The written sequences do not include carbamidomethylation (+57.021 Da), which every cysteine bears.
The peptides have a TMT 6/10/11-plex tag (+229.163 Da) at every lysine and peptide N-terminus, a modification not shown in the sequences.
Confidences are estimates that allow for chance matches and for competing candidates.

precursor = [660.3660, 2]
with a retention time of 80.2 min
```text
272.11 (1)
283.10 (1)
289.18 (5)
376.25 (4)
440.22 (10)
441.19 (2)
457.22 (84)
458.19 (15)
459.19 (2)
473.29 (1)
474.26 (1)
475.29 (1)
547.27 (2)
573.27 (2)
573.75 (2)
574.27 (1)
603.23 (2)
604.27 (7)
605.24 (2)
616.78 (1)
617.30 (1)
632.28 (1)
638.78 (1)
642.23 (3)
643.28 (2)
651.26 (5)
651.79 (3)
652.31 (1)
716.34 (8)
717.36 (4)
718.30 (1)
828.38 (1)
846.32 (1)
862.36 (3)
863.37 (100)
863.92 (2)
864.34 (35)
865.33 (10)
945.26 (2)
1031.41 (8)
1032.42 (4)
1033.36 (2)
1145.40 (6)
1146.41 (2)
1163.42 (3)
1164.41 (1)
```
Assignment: ARDSGQTSIR
Match confidence: 80%
Other contenders: anything else (confidence 20%)
Peak labels: [(440.22, "b2-NH3"), (441.19, "b2-NH3 iso1"), (457.22, "b2"), (573.27, "b9²⁺"), (604.27, "y5"), (605.24, "y5 iso1"), (642.23, "b4-NH3"), (651.26, "precursor-H2O²⁺"), (716.34, "b5"), (717.36, "b5 iso1"), (863.37, "y8"), (1032.42, "b8"), (1033.36, "b8 iso1"), (1145.40, "b9"), (1146.41, "b9 iso1")]

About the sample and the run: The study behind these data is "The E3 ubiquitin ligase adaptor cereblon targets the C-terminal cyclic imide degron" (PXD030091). Organisms in this study: Homo sapiens and Bos taurus. The sample: strain: MM.1S; material: cultured cells; extract: tryptic peptides, high-pH reversed-phase fraction; fraction: 14. Proteins were subjected to digestion with trypsin. Instrument: Orbitrap Fusion Lumos, CID. Fragment tolerance: 0.5 m/z.